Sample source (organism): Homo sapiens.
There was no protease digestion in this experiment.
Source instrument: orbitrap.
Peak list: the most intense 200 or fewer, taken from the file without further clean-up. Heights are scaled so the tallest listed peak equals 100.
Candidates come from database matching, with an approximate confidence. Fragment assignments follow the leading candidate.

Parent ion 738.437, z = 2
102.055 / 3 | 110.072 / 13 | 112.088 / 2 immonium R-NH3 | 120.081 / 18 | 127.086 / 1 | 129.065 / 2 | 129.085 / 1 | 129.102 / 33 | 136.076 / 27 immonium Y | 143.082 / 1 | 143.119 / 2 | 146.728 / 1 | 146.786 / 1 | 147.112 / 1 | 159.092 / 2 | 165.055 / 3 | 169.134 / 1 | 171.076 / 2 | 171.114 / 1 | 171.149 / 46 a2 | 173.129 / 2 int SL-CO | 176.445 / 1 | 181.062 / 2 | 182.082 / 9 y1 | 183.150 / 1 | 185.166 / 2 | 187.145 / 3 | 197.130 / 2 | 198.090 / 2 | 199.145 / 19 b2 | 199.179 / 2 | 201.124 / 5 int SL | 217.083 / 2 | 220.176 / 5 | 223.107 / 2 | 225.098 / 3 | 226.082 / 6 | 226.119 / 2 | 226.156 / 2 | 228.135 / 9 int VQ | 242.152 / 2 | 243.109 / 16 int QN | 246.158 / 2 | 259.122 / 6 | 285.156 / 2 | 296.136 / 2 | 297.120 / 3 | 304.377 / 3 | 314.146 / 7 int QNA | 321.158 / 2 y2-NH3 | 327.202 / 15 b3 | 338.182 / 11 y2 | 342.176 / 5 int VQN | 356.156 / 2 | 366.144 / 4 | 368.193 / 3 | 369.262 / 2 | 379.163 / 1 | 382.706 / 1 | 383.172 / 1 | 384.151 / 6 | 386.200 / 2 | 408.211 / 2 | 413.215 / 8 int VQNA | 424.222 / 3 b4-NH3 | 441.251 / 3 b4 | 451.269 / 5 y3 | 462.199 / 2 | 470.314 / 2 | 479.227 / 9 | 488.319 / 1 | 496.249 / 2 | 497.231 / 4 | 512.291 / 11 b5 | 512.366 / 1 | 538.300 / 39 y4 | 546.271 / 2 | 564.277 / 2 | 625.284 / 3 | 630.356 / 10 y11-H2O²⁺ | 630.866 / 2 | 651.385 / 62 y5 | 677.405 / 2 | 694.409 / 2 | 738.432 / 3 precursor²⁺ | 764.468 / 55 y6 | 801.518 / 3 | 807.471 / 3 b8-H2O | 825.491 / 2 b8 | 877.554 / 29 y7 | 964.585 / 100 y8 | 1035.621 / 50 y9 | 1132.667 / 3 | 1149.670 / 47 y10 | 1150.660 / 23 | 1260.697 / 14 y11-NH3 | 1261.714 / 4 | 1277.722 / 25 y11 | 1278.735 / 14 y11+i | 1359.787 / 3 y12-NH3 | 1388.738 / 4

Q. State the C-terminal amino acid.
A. Tyrosine [Y].

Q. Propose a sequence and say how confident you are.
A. VVQNASLILSIRY, probability 99%

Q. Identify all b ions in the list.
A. b2, b3, b4, b5 and b8.